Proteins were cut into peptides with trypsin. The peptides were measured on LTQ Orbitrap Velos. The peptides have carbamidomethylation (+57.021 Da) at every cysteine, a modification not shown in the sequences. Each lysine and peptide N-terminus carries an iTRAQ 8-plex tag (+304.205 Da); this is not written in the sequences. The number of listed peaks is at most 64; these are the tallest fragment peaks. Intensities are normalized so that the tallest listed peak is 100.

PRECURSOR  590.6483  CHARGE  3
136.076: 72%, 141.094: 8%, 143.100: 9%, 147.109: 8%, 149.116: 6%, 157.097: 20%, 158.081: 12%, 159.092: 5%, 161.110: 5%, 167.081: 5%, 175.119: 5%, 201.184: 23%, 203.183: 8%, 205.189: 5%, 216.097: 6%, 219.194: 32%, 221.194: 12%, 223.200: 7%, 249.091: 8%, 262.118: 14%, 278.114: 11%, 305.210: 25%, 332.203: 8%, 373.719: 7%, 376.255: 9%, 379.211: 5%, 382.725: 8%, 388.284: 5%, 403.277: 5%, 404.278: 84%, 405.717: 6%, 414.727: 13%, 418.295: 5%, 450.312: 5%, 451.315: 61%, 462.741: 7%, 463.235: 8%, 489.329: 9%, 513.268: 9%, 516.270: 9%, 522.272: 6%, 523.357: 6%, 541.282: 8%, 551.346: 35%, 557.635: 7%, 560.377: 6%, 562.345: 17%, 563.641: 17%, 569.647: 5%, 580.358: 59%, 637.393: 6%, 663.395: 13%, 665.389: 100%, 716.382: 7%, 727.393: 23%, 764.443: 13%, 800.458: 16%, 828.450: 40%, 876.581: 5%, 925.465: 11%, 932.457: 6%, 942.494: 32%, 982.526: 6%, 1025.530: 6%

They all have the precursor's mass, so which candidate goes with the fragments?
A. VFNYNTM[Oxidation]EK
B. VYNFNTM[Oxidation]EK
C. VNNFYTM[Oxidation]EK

A, namely VFNYNTM[Oxidation]EK. b and y ions that find a matching peak: 9 for A, 7 for B and 7 for C.

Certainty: secure, 99%
Annotation: 136.076: imm Y | 216.097: internal-NT | 249.091: internal-TM[Oxidation] | 262.118: internal-FN | 278.114: internal-NY | 305.210: intact tag | 382.725: y4-CH4SO++ | 404.278: b1+ | 405.717: y4-H2O++ | 414.727: y4++ | 451.315: y1+ | 462.741: y5-H2O++ | 463.235: y5-NH3++ | 523.357: a2+ | 551.346: b2+ | 562.345: y2-H2O+ | 580.358: y2+ | 637.393: a3+ | 663.395: y3-CH4SO+ | 665.389: b3+ | 727.393: y3+ | 764.443: y4-CH4SO+ | 800.458: a4+ | 828.450: b4+ | 925.465: b5-NH3+ | 942.494: b5+ | 1025.530: b6-H2O+